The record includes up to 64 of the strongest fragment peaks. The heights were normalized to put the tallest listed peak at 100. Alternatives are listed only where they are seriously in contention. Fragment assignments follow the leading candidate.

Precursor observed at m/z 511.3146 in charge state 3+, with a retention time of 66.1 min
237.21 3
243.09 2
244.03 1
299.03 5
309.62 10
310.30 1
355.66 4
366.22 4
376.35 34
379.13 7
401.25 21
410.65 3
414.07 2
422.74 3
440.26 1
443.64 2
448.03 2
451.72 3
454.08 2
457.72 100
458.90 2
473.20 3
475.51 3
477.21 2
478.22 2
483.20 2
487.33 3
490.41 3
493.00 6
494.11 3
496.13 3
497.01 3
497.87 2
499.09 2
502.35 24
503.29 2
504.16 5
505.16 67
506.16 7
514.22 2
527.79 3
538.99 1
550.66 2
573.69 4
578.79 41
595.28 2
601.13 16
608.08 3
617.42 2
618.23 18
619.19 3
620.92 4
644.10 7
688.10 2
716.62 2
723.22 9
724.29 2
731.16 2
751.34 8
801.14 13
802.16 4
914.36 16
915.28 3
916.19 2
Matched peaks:
  376.35 y(1) +K(+229.16)
  505.16 y(2) +E
  618.23 y(3) +I
  309.62 y(3)++
  366.22 y(4)++ +L
  422.74 y(5)++ +I
  401.25 b(5)++
  914.36 b(6) +L
  457.72 b(6)++
  578.79 b(8)++ +IE
  506.16 y(2) isotope
  619.19 y(3) isotope
  915.28 b(6) isotope
Ranking: {"(+229.16)-QAVC(+57.02)ILIEK(+229.16)": "99%"}
Mods: a TMT 6/10/11-plex tag on the N-terminus, carbamidomethylation on C4 and a TMT 6/10/11-plex tag on K9
Chemical formula: C63[13C]8H124N14[15N]2O18S
Precursor mass error: +0.7 ppm
Share of listed intensity explained: 62%
Bond coverage: 5 of 8
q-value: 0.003
Organism: Mus musculus
Measured neutral mass: 1530.922 Da
Order not fixed by the main ion series: Q1-C4

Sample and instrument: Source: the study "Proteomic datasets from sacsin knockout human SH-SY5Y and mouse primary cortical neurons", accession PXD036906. The sample originates from Mus musculus. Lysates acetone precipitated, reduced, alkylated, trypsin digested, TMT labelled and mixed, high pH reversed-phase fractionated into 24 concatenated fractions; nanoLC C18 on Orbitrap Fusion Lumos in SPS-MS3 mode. Proteolysis: trypsin. The data were collected using CID fragmentation. Fragments were measured at unit resolution, so match them within 0.5 m/z.